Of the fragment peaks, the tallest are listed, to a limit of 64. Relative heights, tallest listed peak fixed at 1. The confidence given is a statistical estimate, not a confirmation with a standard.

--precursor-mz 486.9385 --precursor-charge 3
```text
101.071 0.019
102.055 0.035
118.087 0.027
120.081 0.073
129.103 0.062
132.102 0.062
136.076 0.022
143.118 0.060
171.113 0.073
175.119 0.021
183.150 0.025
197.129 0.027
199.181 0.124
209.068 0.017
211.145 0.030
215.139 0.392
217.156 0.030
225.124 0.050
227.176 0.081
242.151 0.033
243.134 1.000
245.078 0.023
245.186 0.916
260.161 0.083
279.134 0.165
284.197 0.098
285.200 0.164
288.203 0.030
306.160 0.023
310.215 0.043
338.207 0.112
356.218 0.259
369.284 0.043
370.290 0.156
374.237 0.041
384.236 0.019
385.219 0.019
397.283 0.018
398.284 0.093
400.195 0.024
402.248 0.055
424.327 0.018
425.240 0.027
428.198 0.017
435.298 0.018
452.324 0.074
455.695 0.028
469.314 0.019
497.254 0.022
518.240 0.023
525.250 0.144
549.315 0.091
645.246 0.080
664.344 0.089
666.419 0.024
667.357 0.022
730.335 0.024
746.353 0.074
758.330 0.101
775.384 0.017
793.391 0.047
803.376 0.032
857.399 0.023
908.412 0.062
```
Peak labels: 102.055 immonium E | 120.081 immonium F | 175.119 y1 | 288.203 y2 | 384.236 y3-H2O | 385.219 y3-NH3 | 402.248 y3 | 424.327 a4 | 435.298 b4-NH3 | 452.324 b4 | 549.315 y4 | 664.344 y5 | 666.419 b6 | 793.391 y6 | 908.412 y7
Putative IDs: {"KLPIVDEDFNLR": 0.90}
Error: +4.0 ppm
Share of listed intensity explained: 12%
Cleavages seen: 8 of 11
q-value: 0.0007
Protein match: Inosine-5'-monophosphate dehydrogenase (guaB, A0A1M6CIL3)
Residues: 183-194
Measured neutral mass: 1457.794 Da
Peptide ends: one end was not made by the enzyme
Order not fixed by the main ion series: K1-I4

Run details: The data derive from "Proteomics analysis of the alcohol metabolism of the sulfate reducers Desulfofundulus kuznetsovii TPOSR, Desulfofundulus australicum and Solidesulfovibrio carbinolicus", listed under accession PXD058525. Proteolytic enzyme: trypsin. Mass spectrometer Orbitrap Exploris 480, fragmentation HCD.